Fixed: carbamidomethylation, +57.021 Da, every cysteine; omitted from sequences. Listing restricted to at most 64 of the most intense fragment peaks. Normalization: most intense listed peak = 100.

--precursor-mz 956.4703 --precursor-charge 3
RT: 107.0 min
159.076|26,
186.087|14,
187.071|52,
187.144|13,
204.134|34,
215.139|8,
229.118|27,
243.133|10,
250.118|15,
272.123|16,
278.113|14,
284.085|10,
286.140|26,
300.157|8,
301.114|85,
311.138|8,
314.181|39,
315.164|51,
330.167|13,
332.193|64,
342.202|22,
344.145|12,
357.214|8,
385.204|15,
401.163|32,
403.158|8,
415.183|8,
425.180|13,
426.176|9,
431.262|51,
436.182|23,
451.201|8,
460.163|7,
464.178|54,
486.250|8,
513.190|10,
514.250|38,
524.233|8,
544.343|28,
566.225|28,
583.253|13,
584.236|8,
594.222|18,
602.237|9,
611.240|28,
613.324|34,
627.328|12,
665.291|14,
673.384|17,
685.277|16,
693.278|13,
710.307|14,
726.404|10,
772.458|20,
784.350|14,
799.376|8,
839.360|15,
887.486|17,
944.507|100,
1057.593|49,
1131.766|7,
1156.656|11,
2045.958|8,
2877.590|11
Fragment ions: 204.134 -> y2 | 332.193 -> y3 | 431.262 -> y4 | 544.343 -> y5 | 673.384 -> y6 | 772.458 -> y7 | 887.486 -> y8 | 944.507 -> y9 | 1057.593 -> y10 | 1156.656 -> y11 | 187.071 -> b2 | 301.114 -> b3 | 464.178 -> b4 | 611.240 -> b5 | 710.307 -> b6 | 839.360 -> b7 | 314.181 -> y3-H2O | 315.164 -> y3-NH3 | 284.085 -> b3-NH3 | 594.222 -> b5-NH3 | 693.278 -> b6-NH3 | 159.076 -> a2 | 436.182 -> a4 | 583.253 -> a5 | 186.087 -> internal AN | 187.144 -> internal TI-CO | 215.139 -> internal TI | 229.118 -> internal VE | 243.133 -> internal EL | 250.118 -> internal NY-CO | 272.123 -> internal GDV | 278.113 -> internal NY | 286.140 -> internal VEG | 300.157 -> internal IDA | 311.138 -> internal YF | 330.167 -> internal TID | 342.202 -> internal VEL | 344.145 -> internal DVE | 357.214 -> internal AATI | 425.180 -> internal NYF
Leading candidate: DANYFVEGDASAATIDAVLGDVELVQGK
Est. probability: 99%
Not ruled out: none
PTMs: none | Formula: C125H195N31O46 | Mass error: +0.6 ppm | Backbone bonds with an ion: 16 of 27 | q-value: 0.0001 | Observed mass: 2866.389 Da

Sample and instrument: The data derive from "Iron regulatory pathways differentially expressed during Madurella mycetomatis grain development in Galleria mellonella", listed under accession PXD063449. Sample organism: Madurella mycetomatis. Conditions of this sample: strain: MM55; material: mycelia; treatment: iron limitation; time: 7 days; medium: iron-deplete yeast nitrogen base with glucose and glutamine, pH 6.5; extract: SDS lysate, FASP tryptic digest. Digestion of the proteins employed trypsin. MS2 spectra: HCD, acquired on Q Exactive.